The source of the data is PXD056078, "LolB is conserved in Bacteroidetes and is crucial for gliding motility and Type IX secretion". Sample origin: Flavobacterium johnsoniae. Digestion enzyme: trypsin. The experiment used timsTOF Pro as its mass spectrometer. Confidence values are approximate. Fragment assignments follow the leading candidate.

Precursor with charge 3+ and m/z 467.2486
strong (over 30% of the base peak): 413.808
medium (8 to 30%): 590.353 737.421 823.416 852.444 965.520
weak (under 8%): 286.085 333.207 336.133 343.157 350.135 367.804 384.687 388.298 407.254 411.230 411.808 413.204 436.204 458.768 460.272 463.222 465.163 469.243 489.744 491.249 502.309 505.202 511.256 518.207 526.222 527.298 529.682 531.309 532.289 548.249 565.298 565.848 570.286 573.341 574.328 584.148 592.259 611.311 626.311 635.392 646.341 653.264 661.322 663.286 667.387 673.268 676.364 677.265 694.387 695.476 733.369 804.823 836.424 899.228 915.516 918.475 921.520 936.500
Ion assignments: 388.30 y3 +LKK; 590.35 y5 +SD; 737.42 y6 +F; 852.44 y7 +D; 965.52 y8 +I; 336.13 b3 +FGM; 350.14 internal DFS; 463.22 internal IDFS; 465.16 internal DFSD
Peptide candidates:
  FGMVIDFSDLKK (99%)
Modifications: none | Calculated monoisotopic mass: 1398.7217 Da | Share of listed intensity explained: 23% | Bonds covered: 6 of 11 | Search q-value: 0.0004 | Measured neutral mass: 1398.724 Da | Residues the ladder does not order: F1-M3, S8-D9, L10-K12